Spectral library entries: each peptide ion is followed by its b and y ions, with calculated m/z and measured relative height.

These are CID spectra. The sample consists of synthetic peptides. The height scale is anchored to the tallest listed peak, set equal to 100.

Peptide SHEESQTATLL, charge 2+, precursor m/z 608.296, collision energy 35
225.098 1 b2
245.186 20 y2
285.611 1 b5^2+
346.234 9 y3
354.141 1 b3
417.271 4 y4
435.683 2 b8^2+
483.183 7 b4
486.207 25 b9^2+
518.318 10 y5
542.749 100 b10^2+
570.215 1 b5
646.377 1 y6
698.274 10 b6
733.409 1 y7
799.322 8 b7
862.452 1 y8
870.359 27 b8
971.406 35 b9
991.494 1 y9
1084.491 4 b10

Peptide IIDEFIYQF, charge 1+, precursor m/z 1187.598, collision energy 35
342.202 2 b3
457.208 4 y3
471.245 4 b4
570.292 3 y4
618.313 38 b5
717.361 6 y5
731.397 48 b6
846.403 3 y6
894.461 57 b7
961.430 4 y7
1022.519 100 b8

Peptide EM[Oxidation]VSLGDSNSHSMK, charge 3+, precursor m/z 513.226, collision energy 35
139.580 1 y2^2+
147.113 1 y1
183.096 1 y3^2+
277.085 1 b2
278.153 1 y2
295.142 1 y5^2+
352.163 1 y6^2+
365.185 1 y3
376.154 1 b3
395.679 9 y7^2+
453.193 4 y8^2+
463.186 1 b4
481.703 100 y9^2+
502.244 1 y4
538.245 41 y10^2+
576.270 1 b5
581.761 97 y11^2+
587.246 1 b11^2+
589.276 1 y5
631.296 58 y12^2+
633.291 1 b6
696.282 1 b13^2+
703.319 1 y6
704.813 1 y13^2+
748.318 1 b7
790.351 1 y7
835.350 1 b8
905.378 1 y8
962.400 1 y9
1036.425 1 b10
1075.484 1 y10
1162.516 1 y11

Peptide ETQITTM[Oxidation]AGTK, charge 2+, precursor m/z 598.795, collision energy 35
231.098 1 b2
248.160 3 y2
262.131 1 y5^2+
305.182 7 y3
359.156 7 b3
363.179 1 y7^2+
376.219 11 y4
419.721 1 y8^2+
472.240 10 b4
483.750 14 y9^2+
523.254 9 y5
534.274 2 y10^2+
573.288 6 b5
624.302 38 y6
674.336 1 b6
725.350 100 y7
821.371 2 b7
838.434 22 y8
892.408 2 b8
949.430 2 b9
966.492 4 y9
1050.477 2 b10
1067.540 1 y10

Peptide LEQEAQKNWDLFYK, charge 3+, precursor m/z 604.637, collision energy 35
229.126 1 y3^2+
243.134 16 b2
310.176 3 y2
343.181 1 y5^2+
371.193 4 b3
414.217 1 b7^2+
436.221 1 y6^2+
457.245 7 y3
471.238 5 b8^2+
493.243 3 y7^2+
500.235 3 b4
557.290 10 y8^2+
564.278 11 b9^2+
570.329 17 y4
571.272 8 b5
621.791 9 b10^2+
656.838 16 y10^2+
678.333 2 b11^2+
685.356 20 y5
699.331 5 b6
721.359 22 y11^2+
751.867 2 b12^2+
785.388 100 y12^2+
827.426 3 b7
833.399 2 b13^2+
849.910 21 y13^2+
871.435 8 y6
941.469 2 b8
985.478 4 y7
1113.573 1 y8
1242.575 1 b10
1312.668 1 y10

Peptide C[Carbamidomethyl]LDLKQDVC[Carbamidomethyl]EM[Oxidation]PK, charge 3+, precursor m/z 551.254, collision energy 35
244.166 3 y2
260.625 1 y4^2+
274.122 11 b2
315.668 1 b5^2+
340.641 6 y5^2+
379.697 1 b6^2+
389.149 11 b3
390.175 6 y6^2+
391.201 5 y3
437.210 13 b7^2+
447.688 1 y7^2+
486.745 17 b8^2+
502.233 7 b4
511.718 2 y8^2+
520.244 14 y4
566.760 3 b9^2+
575.765 11 y9^2+
630.328 3 b5
631.281 3 b10^2+
632.307 20 y10^2+
680.274 60 y5
689.821 100 y11^2+
704.799 2 b11^2+
746.363 8 y12^2+
758.387 2 b6
779.343 7 y6
873.413 9 b7
894.370 5 y7
972.482 4 b8
1022.428 3 y8
1132.513 1 b9
1150.523 1 y9
1263.607 1 y10

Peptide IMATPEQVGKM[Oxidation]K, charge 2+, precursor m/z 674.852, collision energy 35
245.132 6 b2
294.148 2 y2
316.169 3 b3
417.217 6 b4
418.221 1 y7^2+
422.243 1 y3
466.747 9 y8^2+
479.265 5 y4
514.269 1 b5
517.271 6 y9^2+
528.281 1 b10^2+
552.790 19 y10^2+
578.333 3 y5
601.799 7 b11^2+
618.310 14 y11^2+
643.312 100 b6
706.392 1 y6
771.371 1 b7
835.434 2 y7
870.439 3 b8
927.460 1 b9
932.487 34 y8
1033.535 5 y9
1055.555 2 b10
1104.572 10 y10
1202.591 3 b11
1235.612 1 y11

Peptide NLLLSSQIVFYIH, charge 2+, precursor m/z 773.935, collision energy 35
228.134 7 b2
269.161 6 y2
341.218 43 b3
396.226 2 y6^2+
432.224 38 y3
454.302 17 b4
460.255 2 y7^2+
541.334 11 b5
547.287 5 y9^2+
579.293 70 y4
628.366 10 b6
660.372 65 y11^2+
678.361 25 y5
716.914 31 y12^2+
756.425 100 b7
791.445 15 y6
869.509 19 b8
919.504 12 y7
968.578 48 b9
1006.536 37 y8
1093.568 92 y9
1115.646 34 b10
1206.652 48 y10
1278.709 5 b11
1319.736 18 y11
1391.793 13 b12
1432.820 1 y12

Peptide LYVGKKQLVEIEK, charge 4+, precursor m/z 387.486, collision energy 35
147.113 4 y1
195.123 1 y3^2+
259.645 1 y4^2+
276.155 3 y2
277.155 12 b2
281.173 1 b5^2+
309.179 1 y5^2+
310.864 1 b8^3+
343.887 20 b9^3+
345.221 1 b6^2+
372.233 1 y9^3+
376.223 4 b3
391.240 1 y10^3+
409.250 1 b7^2+
424.262 84 y11^3+
424.596 84 b11^3+
429.750 1 y7^2+
433.245 1 b4
467.610 2 b12^3+
478.617 100 y12^3+
493.798 1 y8^2+
515.326 2 b9^2+
518.282 20 y4
561.340 1 b5
579.848 8 b10^2+
586.356 14 y10^2+
617.350 1 y5
635.890 1 y11^2+
636.390 3 b11^2+
689.434 1 b6
717.422 1 y12^2+
730.435 1 y6
817.493 1 b7
858.493 1 y7